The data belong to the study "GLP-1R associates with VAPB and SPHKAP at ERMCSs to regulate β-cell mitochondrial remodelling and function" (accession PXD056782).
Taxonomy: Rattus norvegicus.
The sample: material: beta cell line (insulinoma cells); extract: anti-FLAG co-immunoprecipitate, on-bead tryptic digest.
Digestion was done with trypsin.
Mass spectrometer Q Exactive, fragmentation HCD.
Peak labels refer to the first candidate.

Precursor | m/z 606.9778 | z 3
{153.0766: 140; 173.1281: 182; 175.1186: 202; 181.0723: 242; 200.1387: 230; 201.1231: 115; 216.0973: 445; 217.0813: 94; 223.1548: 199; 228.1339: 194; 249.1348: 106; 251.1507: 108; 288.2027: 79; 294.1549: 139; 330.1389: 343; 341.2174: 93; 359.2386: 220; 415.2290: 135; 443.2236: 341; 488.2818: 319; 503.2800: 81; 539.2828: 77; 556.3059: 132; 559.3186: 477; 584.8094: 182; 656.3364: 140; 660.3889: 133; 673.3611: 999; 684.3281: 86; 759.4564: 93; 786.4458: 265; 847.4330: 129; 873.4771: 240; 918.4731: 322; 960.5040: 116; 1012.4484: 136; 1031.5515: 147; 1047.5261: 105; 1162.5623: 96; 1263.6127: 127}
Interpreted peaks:
175.1186: y1
288.2027: y2
359.2386: y3
488.2818: y4
559.3186: y5
673.3611: y6
786.4458: y7
873.4771: y8
960.5040: y9
1162.5623: y11
1263.6127: y12
216.0973: b2
330.1389: b3
443.2236: b4
556.3059: b5
656.3364: y6-NH3
539.2828: b5-NH3
415.2290: a4
173.1281: int SL-CO
200.1387: int NI-CO
201.1231: int SL
217.0813: int TD
228.1339: int NI
341.2174: int NII
Candidate: SQNIITDSSSLNAEAIR (near certain, 99%)
Molecular formula: C74H127N23O30
Precursor mass error: -0.2 ppm
Explained intensity: 71%
Bonds covered: 14 of 16
Protein's organism: Rattus norvegicus
Measured neutral mass: 1817.912 Da